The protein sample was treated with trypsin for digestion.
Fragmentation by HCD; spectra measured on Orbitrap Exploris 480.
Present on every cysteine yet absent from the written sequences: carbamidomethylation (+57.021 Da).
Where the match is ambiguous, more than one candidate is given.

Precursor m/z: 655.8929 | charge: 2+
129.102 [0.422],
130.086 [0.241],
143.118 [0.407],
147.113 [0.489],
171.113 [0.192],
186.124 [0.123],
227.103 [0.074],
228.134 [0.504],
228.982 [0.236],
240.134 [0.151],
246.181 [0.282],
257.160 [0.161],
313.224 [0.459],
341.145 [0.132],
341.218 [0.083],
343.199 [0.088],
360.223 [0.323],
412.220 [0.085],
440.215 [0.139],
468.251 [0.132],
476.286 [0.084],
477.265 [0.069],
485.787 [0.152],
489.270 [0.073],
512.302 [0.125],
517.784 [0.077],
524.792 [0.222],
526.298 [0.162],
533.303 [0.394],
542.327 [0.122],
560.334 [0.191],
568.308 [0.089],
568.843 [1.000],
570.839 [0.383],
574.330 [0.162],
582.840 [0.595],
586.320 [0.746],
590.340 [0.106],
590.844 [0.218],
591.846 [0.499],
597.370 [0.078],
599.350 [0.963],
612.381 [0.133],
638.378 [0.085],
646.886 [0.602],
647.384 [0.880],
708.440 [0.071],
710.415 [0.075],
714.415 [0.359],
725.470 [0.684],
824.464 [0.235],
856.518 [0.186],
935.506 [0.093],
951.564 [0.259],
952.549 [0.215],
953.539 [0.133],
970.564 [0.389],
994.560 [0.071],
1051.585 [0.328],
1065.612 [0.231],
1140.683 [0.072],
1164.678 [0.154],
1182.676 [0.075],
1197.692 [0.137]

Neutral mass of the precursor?
1309.771 Da = 2 × (m/z − 1.00728).

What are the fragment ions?
147.113 = y1 +K; 246.181 = y2 +V; 360.223 = y3 +N; 489.270 = y4 +E; 586.320 = y5 +P; 714.415 = y6 +K; 856.518 = y7 +K[+14.0157]; 970.564 = y8 +N; 485.787 = y8^2+; 542.327 = y9^2+ +I; 1140.683 = y10 +G; 570.839 = y10^2+; 1197.692 = y11 +G; 599.350 = y11^2+; 171.113 = b2 +IG; 228.134 = b3 +G; 341.218 = b4 +I; 597.370 = b6 +NK[+14.0157]; 725.470 = b7 +K; 951.564 = b9 +PE; 476.286 = b9^2+; 1065.612 = b10 +N; 533.303 = b10^2+; 1164.678 = b11 +V; 582.840 = b11^2+; 129.102 = y1-H2O; 130.086 = y1-NH3; 343.199 = y3-NH3; 568.308 = y5-H2O; 952.549 = y8-H2O; 953.539 = y8-NH3; 590.340 = y11-H2O^2+; 590.844 = y11-NH3^2+; 708.440 = b7-NH3; 524.792 = b10-NH3^2+; 574.330 = b11-NH3^2+; 143.118 = a2; 313.224 = a4; 646.886 = prec-H2O^2+; 647.384 = prec-NH3^2+; 227.103 = internal-PE; 257.160 = internal-NK[+14.0157]; 341.145 = internal-PEN; 440.215 = internal-PENV

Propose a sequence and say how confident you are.
IGGINK[+14.0157]KPENVK (90%)